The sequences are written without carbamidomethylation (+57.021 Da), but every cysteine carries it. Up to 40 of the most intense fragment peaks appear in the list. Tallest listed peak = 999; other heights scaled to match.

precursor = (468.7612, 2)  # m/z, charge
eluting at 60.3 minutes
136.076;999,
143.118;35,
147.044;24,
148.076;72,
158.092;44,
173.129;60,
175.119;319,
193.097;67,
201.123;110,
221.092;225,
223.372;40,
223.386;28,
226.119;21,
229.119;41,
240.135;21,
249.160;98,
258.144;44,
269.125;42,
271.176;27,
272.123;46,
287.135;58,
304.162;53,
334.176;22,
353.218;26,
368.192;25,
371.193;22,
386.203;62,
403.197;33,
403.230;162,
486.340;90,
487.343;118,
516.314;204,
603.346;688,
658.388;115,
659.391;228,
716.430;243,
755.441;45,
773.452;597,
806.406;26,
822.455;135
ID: YGLSIVER 0.99
Modifications: none
Chemical formula: C42H69N11O13
Calculated mass: 935.5076 Da
Error: +0.2 ppm
Matched intensity: 77%
Source protein: starch synthase (KK1_017328, A0A151T6W8)
Position in protein: 400-407
Order not shown by the fragments: none
Ions assigned: Y immonium 136.076, y5 603.346, y7 773.452, y1 175.119, y6 716.430, b2 221.092, y4 516.314, y3 403.230, internal-LS 201.123, a2 193.097, y3-NH3 386.203, internal-LS-CO 173.129, y2-NH3 287.135, y2 304.162, y7-H2O 755.441, y1-NH3 158.092, internal-GLS 258.144, internal-VE 229.119, b4-H2O 403.197, b3 334.176, internal-GLS-H2O 240.135

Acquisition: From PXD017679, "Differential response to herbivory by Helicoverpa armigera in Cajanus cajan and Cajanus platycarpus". The material is from Cajanus cajan. Digestion of the proteins employed trypsin. Spectra were acquired on Q Exactive HF.